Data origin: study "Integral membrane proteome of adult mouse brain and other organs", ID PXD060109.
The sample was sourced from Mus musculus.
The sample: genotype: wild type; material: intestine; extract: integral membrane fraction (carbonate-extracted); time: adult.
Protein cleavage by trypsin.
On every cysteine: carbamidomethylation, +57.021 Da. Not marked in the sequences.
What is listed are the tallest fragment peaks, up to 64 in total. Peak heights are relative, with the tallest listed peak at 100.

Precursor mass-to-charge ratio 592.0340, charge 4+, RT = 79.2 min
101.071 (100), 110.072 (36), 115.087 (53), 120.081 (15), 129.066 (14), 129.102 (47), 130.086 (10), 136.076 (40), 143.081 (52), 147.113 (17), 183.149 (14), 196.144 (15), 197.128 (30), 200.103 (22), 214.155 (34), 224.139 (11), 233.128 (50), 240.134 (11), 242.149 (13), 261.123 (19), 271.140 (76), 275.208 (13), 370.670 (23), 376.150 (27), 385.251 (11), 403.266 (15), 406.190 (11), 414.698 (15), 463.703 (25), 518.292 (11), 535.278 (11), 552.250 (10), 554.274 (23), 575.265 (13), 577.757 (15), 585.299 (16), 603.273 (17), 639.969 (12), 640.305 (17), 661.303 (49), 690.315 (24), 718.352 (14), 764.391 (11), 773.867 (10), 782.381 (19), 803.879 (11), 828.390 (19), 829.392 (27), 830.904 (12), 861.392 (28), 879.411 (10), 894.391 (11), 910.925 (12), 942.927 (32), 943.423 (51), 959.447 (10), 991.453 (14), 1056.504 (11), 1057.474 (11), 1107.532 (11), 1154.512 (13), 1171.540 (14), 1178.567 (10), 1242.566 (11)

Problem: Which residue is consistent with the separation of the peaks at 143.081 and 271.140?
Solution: Subtraction gives 128.059, which matches the residue mass of glutamine (Q) (128.059).

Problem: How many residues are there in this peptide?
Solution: Residues: 20.

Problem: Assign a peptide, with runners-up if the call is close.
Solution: AAQLPYDVQHADIDYM[Oxidation]DQKK 99%

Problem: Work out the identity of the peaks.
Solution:
101.071	Q immonium
110.072	H immonium
115.087	a2
129.102	y1-H2O
130.086	y1-NH3
136.076	Y immonium
143.081	b2
147.113	y1
200.103	int. AQ
214.155	int. QL-CO
233.128	int. PY-CO
242.149	int. QL
261.123	int. PY
271.140	b3
275.208	y2
376.150	int. PYD
403.266	y3
406.190	y6-NH3^2
414.698	y6^2
463.703	y7-NH3^2
518.292	y4
577.757	y9-NH3^2
603.273	int. PYDVQ
661.303	y16^3
690.315	y11^2
764.391	y6-CH4SO
803.879	y13^2
828.390	y6
829.392	y14-CH4SO^2
861.392	y14^2
910.925	y15-CH4SO^2
942.927	y15^2
943.423	y7
959.447	y16-CH4SO^2
991.453	y16^2
1056.504	y8
1107.532	y9-CH4SO
1154.512	y9-NH3
1178.567	y10-CH4SO
1242.566	y10

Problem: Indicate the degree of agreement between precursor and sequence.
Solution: Taking 592.0337 as the calculated m/z, the error equals +0.5 ppm.

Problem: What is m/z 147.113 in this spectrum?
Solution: The m/z 147.113 peak is y1, meaning the last residue (K), charge 1+.